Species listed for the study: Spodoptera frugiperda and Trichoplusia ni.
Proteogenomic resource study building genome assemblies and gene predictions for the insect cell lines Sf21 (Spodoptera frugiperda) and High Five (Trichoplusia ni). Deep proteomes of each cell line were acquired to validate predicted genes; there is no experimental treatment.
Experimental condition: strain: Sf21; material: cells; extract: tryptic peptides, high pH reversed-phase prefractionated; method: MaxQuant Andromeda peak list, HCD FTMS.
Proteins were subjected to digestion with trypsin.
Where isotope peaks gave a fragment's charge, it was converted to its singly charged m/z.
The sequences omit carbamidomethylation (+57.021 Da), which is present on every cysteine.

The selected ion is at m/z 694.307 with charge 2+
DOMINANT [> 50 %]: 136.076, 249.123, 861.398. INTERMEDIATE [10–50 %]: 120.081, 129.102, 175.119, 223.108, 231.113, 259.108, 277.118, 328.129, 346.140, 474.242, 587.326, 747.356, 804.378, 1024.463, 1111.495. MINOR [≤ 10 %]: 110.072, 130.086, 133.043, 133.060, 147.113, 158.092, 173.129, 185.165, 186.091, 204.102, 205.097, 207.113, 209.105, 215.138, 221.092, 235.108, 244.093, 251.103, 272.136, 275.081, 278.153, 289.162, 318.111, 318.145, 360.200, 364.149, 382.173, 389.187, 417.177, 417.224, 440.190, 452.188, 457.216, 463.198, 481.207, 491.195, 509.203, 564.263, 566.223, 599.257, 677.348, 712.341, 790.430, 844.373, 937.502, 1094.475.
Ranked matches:
  EFSYGGCLGGANR: 0.99
Mods: only the fixed ones; Elemental formula: C58H86N18O20S; Calculated mass: 1386.5986 Da; Matched intensity: 80%; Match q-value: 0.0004
Peak assignments: 120.081 = Imm-F | 133.043 = Imm-C(cam) | 136.076 = Imm-Y | 158.092 = y1-17 | 175.119 = y1 | 207.113 = internal FS-28 | 221.092 = internal YG | 223.108 = internal SY-28 | 235.108 = internal FS | 249.123 = a2 | 251.103 = internal SY | 259.108 = b2-18 | 272.136 = y2-17 | 275.081 = internal GGC | 277.118 = b2 | 289.162 = y2 | 346.140 = b3-18 | 360.200 = y3 | 364.149 = b3 | 417.224 = y4 | 457.216 = y5-17 | 474.242 = y5 | 509.203 = b4-18 | 566.223 = b5-18 | 587.326 = y6 | 747.356 = y7 | 804.378 = y8 | 844.373 = y9-17 | 861.398 = y9 | 1024.463 = y10 | 1094.475 = y11-17 | 1111.495 = y11